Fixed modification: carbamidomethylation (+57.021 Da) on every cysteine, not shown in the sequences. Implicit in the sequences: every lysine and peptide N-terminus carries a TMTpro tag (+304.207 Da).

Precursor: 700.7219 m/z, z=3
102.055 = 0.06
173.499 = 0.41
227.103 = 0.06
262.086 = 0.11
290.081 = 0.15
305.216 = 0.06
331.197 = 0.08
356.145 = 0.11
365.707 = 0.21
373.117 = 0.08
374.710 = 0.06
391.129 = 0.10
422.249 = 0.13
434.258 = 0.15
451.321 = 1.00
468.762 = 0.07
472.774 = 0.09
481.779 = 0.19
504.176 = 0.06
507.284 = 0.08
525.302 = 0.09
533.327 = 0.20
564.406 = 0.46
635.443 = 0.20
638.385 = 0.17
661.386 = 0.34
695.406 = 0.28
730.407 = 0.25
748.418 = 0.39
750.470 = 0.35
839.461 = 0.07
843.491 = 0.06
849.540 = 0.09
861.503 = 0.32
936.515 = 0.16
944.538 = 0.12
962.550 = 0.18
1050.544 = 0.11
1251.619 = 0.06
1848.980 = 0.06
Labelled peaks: y(1) +K 451.321 | y(2) +L 564.406 | y(3) +A 635.443 | y(4) +D 750.470 | y(5) +V 849.540 | b(1) +Q[Deamidated] 434.258 | b(2) +V 533.327 | b(3) +Q 661.386 | b(4) +S 748.418 | b(5) +L 861.503 | b(6) +T 962.550 | b(8) +CE 1251.619 | b(4)-H2O 730.407 | b(5)-H2O 843.491 | b(6)-H2O 944.538 | int. TC 262.086 | int. CE 290.081 | int. TCE-H2O 373.117 | int. TCE 391.129 | int. CEVD 504.176 | imm(E) 102.055 | whole tag 305.216
Proposed peptide: Q[Deamidated]VQSLTCEVDALK (firm)
Mods: deamidation on Q1; Matched intensity: 66%; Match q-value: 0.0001; From protein: Vimentin (Vim, P20152); Position in protein: 322-334; Organism: Mus musculus; Order not fixed by the main ion series: C7-E8

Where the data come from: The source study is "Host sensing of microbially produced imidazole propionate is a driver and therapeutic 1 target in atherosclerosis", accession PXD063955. Organism: Mus musculus. Proteins were digested with trypsin. Instrument used: Orbitrap Fusion. Fragmentation used: HCD.